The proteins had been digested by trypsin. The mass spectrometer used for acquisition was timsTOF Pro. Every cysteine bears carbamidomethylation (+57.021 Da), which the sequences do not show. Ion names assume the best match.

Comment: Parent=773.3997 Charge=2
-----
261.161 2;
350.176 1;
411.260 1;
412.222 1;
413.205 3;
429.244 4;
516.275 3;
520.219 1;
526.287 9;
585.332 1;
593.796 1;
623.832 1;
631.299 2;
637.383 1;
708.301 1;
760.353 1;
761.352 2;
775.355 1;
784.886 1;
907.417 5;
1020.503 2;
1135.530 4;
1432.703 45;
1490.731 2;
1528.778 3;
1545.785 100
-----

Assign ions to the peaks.
* 261.161 = y(2) +NK
* 429.244 = y(4) +PA
* 516.275 = y(5) +S
* 631.299 = y(6) +D
* 760.353 = y(7) +E
* 907.417 = y(8) +F
* 1020.503 = y(9) +L
* 1135.530 = y(10) +D
* 1432.703 = y(13) +PSI
* 411.260 = b(4)
* 526.287 = b(5) +D
* 412.222 = y(4)-17
* 1545.785 = precursor
* 413.205 = int(PSID)

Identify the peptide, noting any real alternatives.
* IPSIDLFEDSPANK | 99%

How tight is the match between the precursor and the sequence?
Expected m/z 773.3934; deviation +8.2 ppm.

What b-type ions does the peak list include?
b4 and b5.

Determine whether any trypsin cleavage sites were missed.
Missed cleavages: none.

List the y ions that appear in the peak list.
y2, y4, y5, y6, y7, y8, y9, y10 and y13.